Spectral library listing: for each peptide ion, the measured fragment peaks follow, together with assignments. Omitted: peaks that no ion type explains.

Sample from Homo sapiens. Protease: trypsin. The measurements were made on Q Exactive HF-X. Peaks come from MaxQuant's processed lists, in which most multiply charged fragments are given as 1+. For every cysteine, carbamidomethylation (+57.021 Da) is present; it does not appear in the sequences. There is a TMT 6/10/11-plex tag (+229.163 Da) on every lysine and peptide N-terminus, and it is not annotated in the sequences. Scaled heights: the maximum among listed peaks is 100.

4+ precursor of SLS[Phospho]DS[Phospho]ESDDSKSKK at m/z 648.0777
230.1703: 58 whole tag
317.2023: 15 b1
376.2758: 9 y1
430.2863: 10 b2
614.3345: 15 b4-H3PO4
1264.8555: 100 y5
1379.8823: 56 y6
1581.9420: 27 y8
1710.9843: 16 y9
1780.0065: 21 y10-H3PO4
1895.0309: 12 y11-H3PO4
Confidence: 95%

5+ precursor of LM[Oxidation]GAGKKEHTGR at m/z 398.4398
110.0712: 29 immonium H
175.1190: 50 y1
230.1703: 100 whole tag
315.2594: 22 a1
333.1881: 26 y3
343.2542: 70 b1
385.6395: 14 prec-CH4SO^5
385.8404: 14 prec-CH4SO^5 M+1
386.0408: 13 prec-CH4SO^5 M+2
470.2464: 11 y4
483.3140: 13 b3-CH4SO
1325.8861: 12 b7-CH4SO
1370.8262: 61 y8
1441.8636: 21 y9
1454.9313: 16 b8-CH4SO
1498.8842: 47 y10
Confidence: 99%